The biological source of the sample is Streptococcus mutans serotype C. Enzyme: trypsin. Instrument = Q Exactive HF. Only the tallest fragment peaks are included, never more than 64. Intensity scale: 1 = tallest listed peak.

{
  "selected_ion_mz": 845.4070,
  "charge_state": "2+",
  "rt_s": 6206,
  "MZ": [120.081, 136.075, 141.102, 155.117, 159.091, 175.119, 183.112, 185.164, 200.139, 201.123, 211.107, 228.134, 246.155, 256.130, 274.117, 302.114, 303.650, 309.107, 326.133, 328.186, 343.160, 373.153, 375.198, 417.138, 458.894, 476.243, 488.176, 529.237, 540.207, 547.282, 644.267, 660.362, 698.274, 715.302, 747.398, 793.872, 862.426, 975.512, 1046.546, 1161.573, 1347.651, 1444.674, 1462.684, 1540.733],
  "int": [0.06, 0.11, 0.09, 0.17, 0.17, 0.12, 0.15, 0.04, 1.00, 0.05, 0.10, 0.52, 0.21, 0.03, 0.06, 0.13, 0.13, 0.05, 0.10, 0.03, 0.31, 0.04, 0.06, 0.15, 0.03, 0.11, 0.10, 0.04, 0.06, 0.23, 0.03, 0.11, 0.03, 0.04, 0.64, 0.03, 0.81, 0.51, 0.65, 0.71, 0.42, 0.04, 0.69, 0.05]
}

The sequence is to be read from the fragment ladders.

The uncharged mass of the precursor at m/z 845.4070 (2+) is 1688.799 Da.

y-ion ladder, read starting at the C-terminus, from H2O plus a proton (19.018):
y1 175.119: +156.101 = R
y2 246.155: +71.036 = A
y3 375.198: +129.043 = E
y4 476.243: +101.045 = T
y5 547.282: +71.039 = A
y6 660.362: +113.080 = L/I
y7 747.398: +87.036 = S
y8 862.426: +115.028 = D
y9 975.512: +113.086 = L/I
y10 1046.546: +71.034 = A
y11 1161.573: +115.027 = D
y12 1347.651: +186.078 = W
y13 1462.684: +115.033 = D
From the final y ion to the full peptide (MH+): 227.12 = perhaps A + R, or L/I + N, or Q + V (order unknown)

b series from the N-terminal end, starting value H+ (1.007):
b2 228.134: +227.127 = perhaps A + R, or L/I + N, or Q + V (order unknown)
b3 343.160: +115.026 = D
b4 529.237: +186.077 = W
b5 644.267: +115.030 = D
b6 715.302: +71.035 = A

These steps get as far as <gap 227.127>DWDALDSLATEAR, leaving the gaps open. L = Leu or Ile.

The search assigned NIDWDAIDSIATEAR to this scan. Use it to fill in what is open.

The gap of 227.127 is NI, calculated 227.127.
Its calculated mass is 1688.801 Da, and the precursor gives 1688.799.

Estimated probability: 0.99
Peak labels: 200.14 a2, 862.43 y8, 1161.57 y11, 1462.68 y13, 1046.55 y10, 747.40 y7, 228.13 b2, 975.51 y9, 1347.65 y12, 343.16 b3, 547.28 y5, 246.16 y2, 159.09 Imm-W, 417.14 DWD internal, 183.11 SI-H2O internal, 302.11 DW internal, 175.12 y1, 476.24 y4, 660.36 y6, 488.18 DWDA internal, 326.13 b3-NH3, 211.11 b2-NH3, 274.12 DW-CO internal, 375.20 y3, 201.12 SI internal, 529.24 b4, 715.30 b6, 373.15 WDA internal, 644.27 b5, 698.27 b6-NH3